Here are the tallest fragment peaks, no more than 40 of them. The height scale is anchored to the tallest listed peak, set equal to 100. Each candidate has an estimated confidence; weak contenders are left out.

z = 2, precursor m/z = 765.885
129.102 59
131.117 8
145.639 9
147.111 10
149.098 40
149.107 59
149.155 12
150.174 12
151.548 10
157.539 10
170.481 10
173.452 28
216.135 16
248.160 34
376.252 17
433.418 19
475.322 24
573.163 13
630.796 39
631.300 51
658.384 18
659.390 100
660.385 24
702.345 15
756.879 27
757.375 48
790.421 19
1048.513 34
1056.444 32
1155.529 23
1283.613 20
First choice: [-17.0265]-QGVSKEEAEDVKTK
Estimated probability: 90%
Bond coverage: 6 of 13; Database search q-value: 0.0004; Protein match: Large ribosomal subunit protein bL12 (rplL, A0A3E2V0Z2); Stretches of unproven order: Q1-K5, A8-D10
What each peak is:
129.102 59 y1-H2O
131.117 8 none
145.639 9 none
147.111 10 y1
149.098 40 none
149.107 59 none
149.155 12 none
150.174 12 none
151.548 10 none
157.539 10 none
170.481 10 none
173.452 28 none
216.135 16 none
248.160 34 y2
376.252 17 y3
433.418 19 none
475.322 24 y4
573.163 13 none
630.796 39 none
631.300 51 none
658.384 18 none
659.390 100 none
660.385 24 none
702.345 15 none
756.879 27 prec-H2O²⁺
757.375 48 prec-NH3²⁺
790.421 19 y7
1048.513 34 y9
1056.444 32 b10
1155.529 23 b11
1283.613 20 b12

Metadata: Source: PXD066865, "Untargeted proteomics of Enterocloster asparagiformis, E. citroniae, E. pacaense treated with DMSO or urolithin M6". Peptides were generated by digestion with trypsin. Source instrument: Orbitrap Fusion.